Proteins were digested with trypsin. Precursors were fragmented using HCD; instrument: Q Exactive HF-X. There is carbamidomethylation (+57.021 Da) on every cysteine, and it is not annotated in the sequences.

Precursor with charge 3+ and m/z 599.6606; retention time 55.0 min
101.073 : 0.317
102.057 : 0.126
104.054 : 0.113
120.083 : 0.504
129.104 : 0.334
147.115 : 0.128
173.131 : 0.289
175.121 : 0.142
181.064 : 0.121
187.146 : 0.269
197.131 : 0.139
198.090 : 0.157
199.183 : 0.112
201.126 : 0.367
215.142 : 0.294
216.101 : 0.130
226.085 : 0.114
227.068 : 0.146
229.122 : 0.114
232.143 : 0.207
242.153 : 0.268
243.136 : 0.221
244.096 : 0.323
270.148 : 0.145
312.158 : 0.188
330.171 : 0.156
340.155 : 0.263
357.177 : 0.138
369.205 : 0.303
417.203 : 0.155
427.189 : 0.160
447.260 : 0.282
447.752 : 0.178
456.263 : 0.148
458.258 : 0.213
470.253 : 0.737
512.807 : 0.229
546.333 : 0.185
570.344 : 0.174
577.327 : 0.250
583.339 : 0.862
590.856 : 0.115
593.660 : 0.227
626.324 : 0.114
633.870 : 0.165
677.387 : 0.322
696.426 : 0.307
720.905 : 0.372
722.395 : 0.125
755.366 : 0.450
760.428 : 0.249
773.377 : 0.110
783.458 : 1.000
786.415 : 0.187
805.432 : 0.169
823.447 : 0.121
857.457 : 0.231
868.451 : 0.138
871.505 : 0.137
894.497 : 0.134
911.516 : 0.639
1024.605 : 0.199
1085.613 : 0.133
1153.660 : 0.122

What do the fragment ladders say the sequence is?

The precursor's neutral mass is 1795.960 Da, given m/z 599.6606 and charge 3+.

y series read C-terminus first; origin at water plus a proton (19.018):
y1 175.121: +156.103 = R
y2 232.143: +57.022 = G
y3 369.205: +137.062 = H
y4 470.253: +101.048 = T
y5 583.339: +113.086 = L/I
y6 696.426: +113.087 = L/I
y7 783.458: +87.032 = S
y8 911.516: +128.058 = Q
y9 1024.605: +113.089 = L/I
From the last y ion up to MH+: 772.36 = a gap (residues unknown)

b series, read from the N-terminus, beginning at a proton (1.007):
b2 244.096: +243.089 = a gap, perhaps D + Q, or E + N, or G + W
b3 357.177: +113.081 = L/I
b? 773.377: +416.200 = a gap (residues unknown)

Combined: (243.089 Da)L(416.200 Da)LQSLLTHGR. These steps give only the mass of each gap. I and L are not distinguished.

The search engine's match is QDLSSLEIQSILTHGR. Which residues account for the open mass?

QD weighs 243.086, for the gap of 243.089.
SSLE weighs 416.191, for the gap of 416.200.
Calculated mass 1795.943 Da; observed 1795.960 Da.

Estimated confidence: 0.99
Assignments: 101.073 a1, 102.057 E immonium, 173.131 LS-CO internal, 175.121 y1, 187.146 LT-CO internal, 197.131 LT-H2O internal, 201.126 LS internal, 215.142 LT internal, 216.101 a2, 226.085 b2-H2O, 227.068 b2-NH3, 229.122 DL internal, 232.143 y2, 242.153 IQ internal, 243.136 LE internal, 244.096 b2, 312.158 SLE-H2O internal, 330.171 SLE internal, 340.155 b3-NH3, 357.177 b3, 369.205 y3, 417.203 SSLE internal, 427.189 b4-NH3, 447.260 y8-H2O²⁺, 447.752 y8-NH3²⁺, 456.263 y8²⁺, 470.253 y4, 512.807 y9²⁺, 577.327 y10²⁺, 583.339 y5, 593.660 precursor-H2O³⁺, 626.324 b6-H2O, 633.870 y11²⁺, 677.387 y12²⁺, 696.426 y6, 720.905 y13²⁺, 755.366 b7-H2O, 773.377 b7, 783.458 y7, 868.451 b8-H2O, 894.497 y8-NH3, 911.516 y8, 1024.605 y9